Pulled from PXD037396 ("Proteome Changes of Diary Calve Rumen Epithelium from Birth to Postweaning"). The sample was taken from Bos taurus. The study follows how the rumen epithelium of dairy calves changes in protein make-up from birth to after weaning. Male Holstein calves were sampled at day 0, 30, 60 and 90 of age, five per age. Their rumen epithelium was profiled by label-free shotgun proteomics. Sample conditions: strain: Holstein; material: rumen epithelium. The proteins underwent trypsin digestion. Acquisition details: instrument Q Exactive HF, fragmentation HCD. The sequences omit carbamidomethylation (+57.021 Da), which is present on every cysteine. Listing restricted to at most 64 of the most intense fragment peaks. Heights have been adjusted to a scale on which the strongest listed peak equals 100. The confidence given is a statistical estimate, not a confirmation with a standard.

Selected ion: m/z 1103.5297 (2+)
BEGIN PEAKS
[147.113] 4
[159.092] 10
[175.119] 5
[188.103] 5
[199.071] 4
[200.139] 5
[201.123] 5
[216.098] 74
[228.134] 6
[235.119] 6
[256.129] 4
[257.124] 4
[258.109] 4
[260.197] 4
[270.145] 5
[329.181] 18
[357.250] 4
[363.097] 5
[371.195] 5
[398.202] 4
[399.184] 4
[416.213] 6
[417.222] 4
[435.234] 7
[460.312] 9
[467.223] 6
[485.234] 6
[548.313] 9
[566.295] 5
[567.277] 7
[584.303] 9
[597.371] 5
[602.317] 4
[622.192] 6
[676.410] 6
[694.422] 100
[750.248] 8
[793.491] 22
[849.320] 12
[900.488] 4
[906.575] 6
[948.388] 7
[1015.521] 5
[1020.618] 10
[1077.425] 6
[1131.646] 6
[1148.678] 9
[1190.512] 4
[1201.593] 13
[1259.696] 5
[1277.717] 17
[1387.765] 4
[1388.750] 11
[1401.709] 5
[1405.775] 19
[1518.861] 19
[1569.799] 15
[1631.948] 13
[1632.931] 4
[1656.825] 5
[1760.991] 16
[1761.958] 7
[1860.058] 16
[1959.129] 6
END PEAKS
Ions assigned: imm W (159.09), y1 (175.12), y8 (900.49), y9 (1015.52), y10 (1201.59), y12 (1401.71), y14 (1569.80), y15 (1656.83)
Proposed peptide: SFWESPASIWDDINNVGLR
ID confidence: strong
Other possibilities: nothing close
Mods: none | Calculated monoisotopic mass: 2205.0491 Da | Error: -1.9 ppm | Backbone bonds with an ion: 7 of 18 | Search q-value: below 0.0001 | From protein: Dehydrogenase/reductase (SDR family) member 1 (DHRS1, Q2KIS4) | Organism: Bos taurus | Observed mass: 2205.045 Da | Order not fixed by the main ion series: S1-E4, P6-A7, S8-I9, D12-L18